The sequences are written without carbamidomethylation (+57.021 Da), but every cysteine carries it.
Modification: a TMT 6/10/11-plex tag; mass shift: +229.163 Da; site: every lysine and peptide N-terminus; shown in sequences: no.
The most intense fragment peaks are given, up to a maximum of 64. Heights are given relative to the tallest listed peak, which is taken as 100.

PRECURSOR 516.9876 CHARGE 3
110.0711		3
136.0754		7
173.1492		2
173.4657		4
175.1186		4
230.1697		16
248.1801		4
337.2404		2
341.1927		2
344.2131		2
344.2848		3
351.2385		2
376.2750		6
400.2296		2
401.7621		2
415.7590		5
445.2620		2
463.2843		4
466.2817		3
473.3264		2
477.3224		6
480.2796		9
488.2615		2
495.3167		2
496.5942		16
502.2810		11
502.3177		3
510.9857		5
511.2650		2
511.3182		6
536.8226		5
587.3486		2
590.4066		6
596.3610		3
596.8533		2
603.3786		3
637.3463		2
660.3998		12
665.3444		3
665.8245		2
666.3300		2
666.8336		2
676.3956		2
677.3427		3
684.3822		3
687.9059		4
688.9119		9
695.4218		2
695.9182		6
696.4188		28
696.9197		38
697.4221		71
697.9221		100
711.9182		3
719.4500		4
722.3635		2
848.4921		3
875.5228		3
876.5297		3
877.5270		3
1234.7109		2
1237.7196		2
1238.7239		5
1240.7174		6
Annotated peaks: y1+ (376.2750); y2+ (477.3224); y3+ (590.4066); y4+ (719.4500); y5+ (848.4921); y6++ (603.3786); b1+ (344.2131); b2++ (351.2385); b3++ (415.7590); b4++ (480.2796); b5++ (536.8226); b6++ (587.3486); p-H2O+++ (510.9857); p-NH3+++ (511.3182); tag ion (230.1697)
Proposed sequence: NKEELTK [0.90]
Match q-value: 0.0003; Protein's organism: Chaetomium thermophilum

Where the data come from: The material is from Thermochaetoides thermophila. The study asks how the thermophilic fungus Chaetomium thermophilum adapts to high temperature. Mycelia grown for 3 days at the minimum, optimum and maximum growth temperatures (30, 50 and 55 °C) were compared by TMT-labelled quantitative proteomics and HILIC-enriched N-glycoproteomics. The sample: strain: CGMCC 3.17990; material: mycelium; medium: CCM medium; time: 3 days growth; temperature: 30, 50 and 55 °C mixed in one TMT set; fraction: 1. Digestion protease: trypsin. Instrument = Q Exactive Plus; fragmentation = HCD.